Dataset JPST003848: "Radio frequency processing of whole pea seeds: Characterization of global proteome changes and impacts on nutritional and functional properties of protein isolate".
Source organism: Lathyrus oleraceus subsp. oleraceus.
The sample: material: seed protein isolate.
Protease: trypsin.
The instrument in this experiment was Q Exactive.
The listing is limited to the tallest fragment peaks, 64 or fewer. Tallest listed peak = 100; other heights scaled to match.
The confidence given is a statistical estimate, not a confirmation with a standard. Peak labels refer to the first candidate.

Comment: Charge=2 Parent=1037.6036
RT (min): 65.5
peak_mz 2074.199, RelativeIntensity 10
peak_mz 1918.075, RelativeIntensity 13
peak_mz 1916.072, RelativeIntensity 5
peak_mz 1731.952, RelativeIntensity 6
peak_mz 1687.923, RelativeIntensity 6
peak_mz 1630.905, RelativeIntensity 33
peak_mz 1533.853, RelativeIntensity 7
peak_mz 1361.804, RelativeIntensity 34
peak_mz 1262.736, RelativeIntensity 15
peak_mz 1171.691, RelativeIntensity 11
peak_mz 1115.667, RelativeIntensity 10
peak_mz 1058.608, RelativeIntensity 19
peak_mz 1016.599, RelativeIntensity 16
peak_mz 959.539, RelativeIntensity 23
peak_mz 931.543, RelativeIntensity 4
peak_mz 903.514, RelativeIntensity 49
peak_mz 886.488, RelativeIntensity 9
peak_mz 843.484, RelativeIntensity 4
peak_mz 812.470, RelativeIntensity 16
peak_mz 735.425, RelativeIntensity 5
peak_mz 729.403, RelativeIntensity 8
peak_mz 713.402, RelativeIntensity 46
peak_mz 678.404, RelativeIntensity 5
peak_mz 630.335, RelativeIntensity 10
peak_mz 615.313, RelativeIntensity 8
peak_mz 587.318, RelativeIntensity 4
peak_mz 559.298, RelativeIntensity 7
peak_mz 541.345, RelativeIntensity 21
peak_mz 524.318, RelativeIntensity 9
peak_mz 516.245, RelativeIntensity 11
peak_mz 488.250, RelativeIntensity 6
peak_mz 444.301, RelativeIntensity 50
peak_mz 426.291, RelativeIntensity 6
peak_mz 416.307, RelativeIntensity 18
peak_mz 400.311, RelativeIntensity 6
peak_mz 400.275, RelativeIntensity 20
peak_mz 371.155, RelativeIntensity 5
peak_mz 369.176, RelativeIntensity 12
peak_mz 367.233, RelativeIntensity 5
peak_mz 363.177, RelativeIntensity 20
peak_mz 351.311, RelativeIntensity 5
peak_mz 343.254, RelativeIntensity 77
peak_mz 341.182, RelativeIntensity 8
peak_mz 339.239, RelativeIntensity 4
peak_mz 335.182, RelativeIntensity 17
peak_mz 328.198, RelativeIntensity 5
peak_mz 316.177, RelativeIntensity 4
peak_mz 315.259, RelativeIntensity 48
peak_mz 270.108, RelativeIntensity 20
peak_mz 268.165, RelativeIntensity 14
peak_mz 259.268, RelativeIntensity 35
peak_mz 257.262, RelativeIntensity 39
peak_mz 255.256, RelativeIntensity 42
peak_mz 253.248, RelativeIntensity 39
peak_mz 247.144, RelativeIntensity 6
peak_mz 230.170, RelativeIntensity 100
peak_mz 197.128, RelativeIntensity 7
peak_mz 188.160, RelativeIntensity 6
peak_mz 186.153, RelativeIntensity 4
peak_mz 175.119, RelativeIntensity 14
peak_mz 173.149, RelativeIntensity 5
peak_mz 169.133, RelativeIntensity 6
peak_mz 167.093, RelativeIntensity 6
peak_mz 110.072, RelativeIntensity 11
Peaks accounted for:
- 175.119: y1
- 678.404: y6
- 735.425: y7
- 903.514: y9
- 1016.599: y10
- 1115.667: y11
- 1262.736: y12
- 1361.804: y13
- 1731.952: y17
- 343.254: b1
- 444.301: b2
- 713.402: b5
- 812.470: b6
- 959.539: b7
- 1058.608: b8
- 1171.691: b9
- 1533.853: b13
- 1630.905: b14
- 328.198: y3-NH3
- 524.318: y5-NH3
- 886.488: y9-NH3
- 426.291: b2-H2O
- 315.259: a1
- 416.307: a2
- 931.543: a7
- 2074.199: precursor
- 169.133: int(PV-CO)
- 197.128: int(PV)
- 247.144: int(VF)
- 268.165: int(PVA)
- 270.108: int(PGD)
- 363.177: int(PAGH)
- 367.233: int(PVAV)
- 369.176: int(PGDV)
- 371.155: int(TPGD)
- 516.245: int(PGDVF)
- 559.298: int(PAGHPV)
- 615.313: int(PGDVFV)
- 110.072: Imm-H
- 230.170: intact tag
Assignment: [TMT6plex]-LTPGDVFVIPAGHPVAVR (prob. 99%)
Mods: a TMT 6/10/11-plex tag on the N-terminus
Elemental formula: C94[13C]4H157N24[15N]O24
Share of listed intensity explained: 71%
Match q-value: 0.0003
Neutral mass: 2073.193 Da
Order taken from the database: P3-D5, P10-A11, V15-V17